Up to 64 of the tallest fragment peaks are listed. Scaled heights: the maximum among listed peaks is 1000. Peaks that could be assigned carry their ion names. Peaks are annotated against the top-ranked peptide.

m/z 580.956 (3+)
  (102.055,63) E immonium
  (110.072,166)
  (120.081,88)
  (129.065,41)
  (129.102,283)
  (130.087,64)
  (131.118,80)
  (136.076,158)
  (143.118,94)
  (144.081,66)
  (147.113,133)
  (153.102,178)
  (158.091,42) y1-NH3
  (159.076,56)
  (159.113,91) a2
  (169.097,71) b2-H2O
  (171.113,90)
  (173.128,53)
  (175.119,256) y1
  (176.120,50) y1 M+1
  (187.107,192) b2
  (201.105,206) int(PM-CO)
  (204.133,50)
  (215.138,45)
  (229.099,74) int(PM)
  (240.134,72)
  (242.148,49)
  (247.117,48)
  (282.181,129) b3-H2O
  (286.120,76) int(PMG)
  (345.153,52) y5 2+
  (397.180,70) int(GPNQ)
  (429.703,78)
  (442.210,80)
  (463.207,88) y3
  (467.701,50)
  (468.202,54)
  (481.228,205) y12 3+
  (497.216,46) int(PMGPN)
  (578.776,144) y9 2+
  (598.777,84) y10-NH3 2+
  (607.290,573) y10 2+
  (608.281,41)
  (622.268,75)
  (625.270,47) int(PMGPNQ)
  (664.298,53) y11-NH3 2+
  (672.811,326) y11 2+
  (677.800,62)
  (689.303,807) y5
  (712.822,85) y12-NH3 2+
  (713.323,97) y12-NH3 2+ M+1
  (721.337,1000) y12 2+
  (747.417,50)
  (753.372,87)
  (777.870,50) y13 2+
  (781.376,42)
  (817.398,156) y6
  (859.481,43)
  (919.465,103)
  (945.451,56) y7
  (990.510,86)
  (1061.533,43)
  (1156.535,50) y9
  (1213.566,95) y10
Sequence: VSIPMGPNQKPEQC[+57.0215]R
Match confidence: very high
Runners-up: nothing close
Modifications: carbamidomethylation on C14
Explained intensity: 66%
Backbone bonds with an ion: 10 of 14
Protein match: Solute carrier family 22 member 22 (Slc22a22, Q8R0S9)
Precursor neutral mass: 1739.846 Da
Stretches of unproven order: V1-S2, P7-N8, P11-E12, Q13-C14

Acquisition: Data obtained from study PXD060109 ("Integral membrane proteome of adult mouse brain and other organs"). The material is from Mus musculus. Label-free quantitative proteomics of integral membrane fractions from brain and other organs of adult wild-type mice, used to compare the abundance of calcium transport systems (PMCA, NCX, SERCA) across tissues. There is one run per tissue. Cleaved with trypsin.